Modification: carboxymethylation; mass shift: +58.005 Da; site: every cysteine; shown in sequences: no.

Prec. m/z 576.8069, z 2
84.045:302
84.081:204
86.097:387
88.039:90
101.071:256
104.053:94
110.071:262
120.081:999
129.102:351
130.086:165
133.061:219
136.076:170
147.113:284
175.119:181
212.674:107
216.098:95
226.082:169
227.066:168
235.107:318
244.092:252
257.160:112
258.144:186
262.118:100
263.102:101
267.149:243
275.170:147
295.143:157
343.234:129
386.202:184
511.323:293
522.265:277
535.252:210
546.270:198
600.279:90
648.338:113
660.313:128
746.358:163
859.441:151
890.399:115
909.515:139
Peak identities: {"y1 +K": 147.11, "y3 +PV": 343.23, "y5 +PA": 511.32, "y9": 909.52, "b2 +DQ": 244.09, "y1-H2O": 129.10, "y1-NH3": 130.09, "b2-H2O": 226.08, "b2-NH3": 227.07, "b9-NH3": 890.40, "a1": 88.04, "a2": 216.10, "imm Q-NH3": 84.05, "imm K-NH3": 84.08, "imm L/I": 86.10, "imm Q": 101.07, "imm M": 104.05}
Ranking:
1) DQGPMIPAPVK 0.90
Formula: C51H85N13O15S
Theoretical neutral mass: 1151.6009 Da
Precursor mass error: -1.4 ppm
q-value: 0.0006
Protein's organism: Callithrix jacchus
Neutral mass: 1151.599 Da

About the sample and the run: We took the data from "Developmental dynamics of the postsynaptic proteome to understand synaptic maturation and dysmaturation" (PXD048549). The study's record names Callithrix jacchus and Mus musculus. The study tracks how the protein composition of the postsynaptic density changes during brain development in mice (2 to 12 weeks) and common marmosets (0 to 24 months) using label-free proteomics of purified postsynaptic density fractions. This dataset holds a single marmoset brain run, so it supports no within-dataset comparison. Sample details: health: normal; time: adult; extract: postsynaptic density fraction. The protein sample was treated with trypsin for digestion. MS2 spectra: HCD, acquired on Q Exactive HF-X.